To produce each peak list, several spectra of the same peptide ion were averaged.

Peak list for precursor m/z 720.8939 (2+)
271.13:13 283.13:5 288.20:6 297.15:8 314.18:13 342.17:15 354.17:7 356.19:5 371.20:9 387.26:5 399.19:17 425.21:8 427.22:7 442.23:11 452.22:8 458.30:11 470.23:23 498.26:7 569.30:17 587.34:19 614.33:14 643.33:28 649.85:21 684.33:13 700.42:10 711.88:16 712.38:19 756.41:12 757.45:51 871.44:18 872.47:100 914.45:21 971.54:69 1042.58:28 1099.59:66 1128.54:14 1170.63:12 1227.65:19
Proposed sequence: AAAGAGAVDGLEAVLR (confident, 99%)
Modifications: none; Calculated monoisotopic mass: 1439.7732 Da; Intensity explained: 79%
Peak identities:
288.20,y2
387.26,y3
458.30,y4
587.34,y5
700.42,y6
757.45,y7
872.47,y8
971.54,y9
1042.58,y10
1099.59,y11
1170.63,y12
1227.65,y13
614.33,y13^2
649.85,y14^2
271.13,b4
342.17,b5
399.19,b6
470.23,b7
569.30,b8
452.22,b7-H2O
314.18,a5
371.20,a6
442.23,a7
711.88,p-H2O^2
712.38,p-NH3^2

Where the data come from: The sample originates from Zea mays. For these spectra the fragmentation method was CID.